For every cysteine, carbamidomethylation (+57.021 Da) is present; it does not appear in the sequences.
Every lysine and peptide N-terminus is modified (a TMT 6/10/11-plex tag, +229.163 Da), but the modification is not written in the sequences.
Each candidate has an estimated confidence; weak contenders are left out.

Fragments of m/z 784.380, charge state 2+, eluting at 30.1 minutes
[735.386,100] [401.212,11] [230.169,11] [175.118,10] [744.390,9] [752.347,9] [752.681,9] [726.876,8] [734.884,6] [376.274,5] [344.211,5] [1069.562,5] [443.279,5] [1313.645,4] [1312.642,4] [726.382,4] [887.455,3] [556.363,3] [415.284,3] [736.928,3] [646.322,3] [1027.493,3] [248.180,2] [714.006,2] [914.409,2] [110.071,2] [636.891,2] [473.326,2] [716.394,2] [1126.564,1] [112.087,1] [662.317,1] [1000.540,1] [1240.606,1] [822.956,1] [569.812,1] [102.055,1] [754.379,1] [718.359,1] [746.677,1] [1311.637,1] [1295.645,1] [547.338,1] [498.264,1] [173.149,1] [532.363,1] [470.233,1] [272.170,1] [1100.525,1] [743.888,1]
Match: NVLCGNIS[Phospho]PER (0.99)
PTMs: phosphorylation on S8; Chemical formula: C59[13C]4H108N18[15N]O23PS; Calculated monoisotopic mass: 1566.7428 Da; Share of listed intensity explained: 65%; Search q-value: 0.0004; Source protein: Transcription elongation factor (tcea2, F1QTS2); Position in protein: 209-219; Taxon: Danio rerio; Order not shown by the fragments: G5-N6, P9-E10
Marked peaks: imm. E = 102.055; imm. R-NH3 = 112.087; y1 = 175.118; tag ion = 230.169; b1 = 344.211; y3 = 401.212; a2 = 415.284; b2 = 443.279; y4-H3PO4 = 470.233; b3 = 556.363; b4 = 716.394; p-H3PO4^2+ = 735.386; y7-H3PO4 = 754.379; b6 = 887.455; y8-H3PO4 = 914.409; b7 = 1000.540; y9-H3PO4 = 1027.493; b8-H3PO4 = 1069.562; y10-H3PO4 = 1126.564; b10-H3PO4 = 1295.645

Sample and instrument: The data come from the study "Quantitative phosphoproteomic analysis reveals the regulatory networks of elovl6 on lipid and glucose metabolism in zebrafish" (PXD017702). Species sampled: Danio rerio. The sample: material: liver; extract: IMAC phosphopeptide enrichment; tmt mix: wild type and elovl6 knockout livers. The protease used was trypsin. Instrument used: Q Exactive Plus. Fragmentation used: HCD.